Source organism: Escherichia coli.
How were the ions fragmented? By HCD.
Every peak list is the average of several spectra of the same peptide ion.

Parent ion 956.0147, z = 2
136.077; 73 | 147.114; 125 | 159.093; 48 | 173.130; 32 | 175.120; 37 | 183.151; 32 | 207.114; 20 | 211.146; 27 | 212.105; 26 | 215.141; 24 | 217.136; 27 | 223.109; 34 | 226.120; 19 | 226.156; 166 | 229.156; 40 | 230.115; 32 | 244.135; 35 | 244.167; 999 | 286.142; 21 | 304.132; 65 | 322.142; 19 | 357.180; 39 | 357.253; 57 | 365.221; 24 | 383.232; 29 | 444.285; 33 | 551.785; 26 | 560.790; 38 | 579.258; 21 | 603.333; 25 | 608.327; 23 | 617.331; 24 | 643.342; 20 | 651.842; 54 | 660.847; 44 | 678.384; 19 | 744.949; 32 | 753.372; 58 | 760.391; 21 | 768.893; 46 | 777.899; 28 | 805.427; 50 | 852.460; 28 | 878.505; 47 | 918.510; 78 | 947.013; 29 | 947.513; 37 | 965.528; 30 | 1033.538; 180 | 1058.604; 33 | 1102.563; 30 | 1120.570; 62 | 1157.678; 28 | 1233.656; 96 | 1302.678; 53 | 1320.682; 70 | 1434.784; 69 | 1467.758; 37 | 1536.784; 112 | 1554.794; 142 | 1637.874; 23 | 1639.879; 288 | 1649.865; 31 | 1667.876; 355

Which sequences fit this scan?
SYGDRLLIDSLSFSIPK (firm)

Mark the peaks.
136.077 -> imm. Y | 147.114 -> y1 | 183.151 -> IP-CO internal | 211.146 -> IP internal | 223.109 -> a2 | 226.156 -> y2-H2O | 244.167 -> y2 | 304.132 -> SFS-H2O internal | 322.142 -> SFS internal | 357.253 -> y3 | 444.285 -> y4 | 551.785 -> b10-H2O^2 | 560.790 -> b10^2 | 579.258 -> b5 | 608.327 -> b11-H2O^2 | 617.331 -> b11^2 | 651.842 -> b12-H2O^2 | 660.847 -> b12^2 | 678.384 -> y6 | 744.949 -> y13^2 | 768.893 -> b14-H2O^2 | 777.899 -> b14^2 | 805.427 -> b7 | 878.505 -> y8 | 918.510 -> b8 | 947.013 -> precursor-H2O^2 | 947.513 -> precursor-NH3^2 | 1033.538 -> b9 | 1102.563 -> b10-H2O | 1120.570 -> b10 | 1233.656 -> b11 | 1302.678 -> b12-H2O | 1320.682 -> b12 | 1467.758 -> b13 | 1536.784 -> b14-H2O | 1554.794 -> b14 | 1639.879 -> a15 | 1649.865 -> b15-H2O | 1667.876 -> b15

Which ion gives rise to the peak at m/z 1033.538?
Ion b9 is the peak at m/z 1033.538: the first 9 residues (SYGDRLLID), charge 1+.